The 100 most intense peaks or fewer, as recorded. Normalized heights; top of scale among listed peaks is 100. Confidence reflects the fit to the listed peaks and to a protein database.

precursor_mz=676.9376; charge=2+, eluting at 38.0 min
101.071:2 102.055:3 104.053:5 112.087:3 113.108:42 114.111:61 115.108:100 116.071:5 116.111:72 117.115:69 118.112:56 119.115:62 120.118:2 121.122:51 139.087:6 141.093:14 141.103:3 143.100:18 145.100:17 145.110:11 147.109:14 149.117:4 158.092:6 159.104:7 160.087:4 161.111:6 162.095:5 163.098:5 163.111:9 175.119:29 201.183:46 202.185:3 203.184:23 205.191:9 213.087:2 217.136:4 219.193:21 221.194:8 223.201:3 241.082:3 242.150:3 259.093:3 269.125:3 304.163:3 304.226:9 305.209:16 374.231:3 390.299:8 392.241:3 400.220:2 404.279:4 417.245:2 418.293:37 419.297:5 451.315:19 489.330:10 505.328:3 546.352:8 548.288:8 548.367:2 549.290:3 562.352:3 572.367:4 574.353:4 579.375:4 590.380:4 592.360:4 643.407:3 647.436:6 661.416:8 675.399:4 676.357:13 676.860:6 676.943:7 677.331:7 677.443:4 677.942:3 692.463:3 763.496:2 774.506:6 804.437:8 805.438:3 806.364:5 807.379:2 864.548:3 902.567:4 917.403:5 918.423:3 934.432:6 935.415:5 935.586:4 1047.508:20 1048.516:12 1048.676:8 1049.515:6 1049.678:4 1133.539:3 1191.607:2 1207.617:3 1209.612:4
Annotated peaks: y1 at 451.32 | y2 at 579.38 | y3 at 692.46 | y4 at 763.50 | y5 at 864.55 | y6 at 935.59 | b1 at 418.29 | b2 at 489.33 | b3 at 590.38 | b4 at 661.42 | b5 at 774.51 | b6 at 902.57 | y2-NH3 at 562.35 | b3-H2O at 572.37 | b4-H2O at 643.41 | a1 at 390.30 | precursor²⁺ at 676.94 | immonium Q at 101.07 | tag reporter at 113.11 | tag reporter at 114.11 | tag reporter at 115.11 | tag reporter at 116.11 | tag reporter at 117.12 | tag reporter at 118.11 | tag reporter at 119.12 | tag reporter at 120.12 | tag reporter at 121.12 | b1 isotope at 419.30 | precursor²⁺ isotope at 677.44 | precursor²⁺ 2nd isotope at 677.94
Rank 1: (+304.21)-LATALQK(+304.21)
Probability correct: 0.99
Calculated monoisotopic mass: 1351.8649 Da; Precursor mass error: -3.1 ppm; Backbone bonds with an ion: 6 of 6; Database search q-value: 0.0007; Precursor neutral mass: 1351.861 Da; Residues whose order the peaks leave open: none

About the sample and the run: Derived from Homo sapiens. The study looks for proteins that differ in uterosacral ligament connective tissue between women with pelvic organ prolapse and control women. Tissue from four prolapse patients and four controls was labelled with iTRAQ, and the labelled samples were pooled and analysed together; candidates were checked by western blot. Protein cleavage by trypsin. Mass spectrometer: Q Exactive.